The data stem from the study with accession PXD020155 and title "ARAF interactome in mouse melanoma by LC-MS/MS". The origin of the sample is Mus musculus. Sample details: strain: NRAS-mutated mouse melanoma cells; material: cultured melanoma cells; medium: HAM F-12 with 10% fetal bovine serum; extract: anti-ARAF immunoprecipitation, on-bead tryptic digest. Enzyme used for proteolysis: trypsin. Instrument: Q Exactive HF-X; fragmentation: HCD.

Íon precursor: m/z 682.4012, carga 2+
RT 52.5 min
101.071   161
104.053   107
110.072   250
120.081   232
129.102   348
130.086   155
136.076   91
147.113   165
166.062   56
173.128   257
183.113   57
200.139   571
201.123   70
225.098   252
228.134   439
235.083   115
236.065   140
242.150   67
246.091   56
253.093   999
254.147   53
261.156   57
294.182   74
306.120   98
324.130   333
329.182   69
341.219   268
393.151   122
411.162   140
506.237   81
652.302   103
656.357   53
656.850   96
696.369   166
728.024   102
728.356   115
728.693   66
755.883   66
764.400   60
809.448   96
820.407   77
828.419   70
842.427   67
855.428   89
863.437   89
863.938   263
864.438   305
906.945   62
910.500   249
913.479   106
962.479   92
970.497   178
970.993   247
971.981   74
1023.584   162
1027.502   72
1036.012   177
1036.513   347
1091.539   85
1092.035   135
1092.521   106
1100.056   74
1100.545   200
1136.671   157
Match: NILLTIGSYKNK (prob. 0.99)
Elemental formula: C62H106N16O18; Precursor mass error: +0.5 ppm
Peak assignments: y1 +K (147.113), y2 +N (261.156), y6 (696.369), y7 +I (809.448), y8 +T (910.500), y9 +L (1023.584), y10 +L (1136.671), b2 +NI (228.134), b3 +L (341.219), y1-H2O (129.102), y1-NH3 (130.086), a2 (200.139), Imm-Y (136.076)